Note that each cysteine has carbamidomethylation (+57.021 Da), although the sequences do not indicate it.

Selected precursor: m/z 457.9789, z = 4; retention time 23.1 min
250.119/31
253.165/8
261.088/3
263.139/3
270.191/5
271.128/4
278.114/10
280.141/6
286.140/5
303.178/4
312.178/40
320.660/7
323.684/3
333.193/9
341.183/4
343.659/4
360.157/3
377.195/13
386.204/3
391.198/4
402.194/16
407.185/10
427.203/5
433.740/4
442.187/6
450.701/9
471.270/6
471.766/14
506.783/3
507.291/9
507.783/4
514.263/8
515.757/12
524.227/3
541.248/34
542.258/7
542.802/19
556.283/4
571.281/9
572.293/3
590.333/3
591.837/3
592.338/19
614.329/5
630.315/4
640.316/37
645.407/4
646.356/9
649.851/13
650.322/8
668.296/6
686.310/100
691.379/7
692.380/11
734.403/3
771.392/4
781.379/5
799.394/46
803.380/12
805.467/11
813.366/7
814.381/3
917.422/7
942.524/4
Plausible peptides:
1. LREDGDLLNYVNDHR - 0.99
Modifications: none
Calculated monoisotopic mass: 1827.8864 Da
Mass error: +0.1 ppm
Explained intensity: 63%
Backbone bonds with an ion: 11 of 14
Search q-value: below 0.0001
Matched peaks:
mz,ion
250.119,internal-NY-28
253.165,b2-17
263.139,internal-YV
270.191,b2
271.128,y4^2+
278.114,internal-NY
286.140,internal-GDL
312.178,y2
320.660,y5^2+
343.659,b6^2+
391.198,b7-18^2+
402.194,y6^2+
427.203,y3
450.701,y7-17^2+
514.263,b4
515.757,y8^2+
524.227,y4-17
541.248,y4
571.281,b5
572.293,y9^2+
640.316,y5
668.296,b6-18
686.310,b6
781.379,b7-18
799.394,b7
803.380,y6
917.422,y7

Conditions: The specimen is from Myxococcus xanthus. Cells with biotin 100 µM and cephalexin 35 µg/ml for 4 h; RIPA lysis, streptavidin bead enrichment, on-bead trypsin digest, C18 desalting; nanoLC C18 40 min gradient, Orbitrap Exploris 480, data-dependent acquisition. Protease for the digest: trypsin. Spectra from Orbitrap Exploris 480, fragmentation method HCD.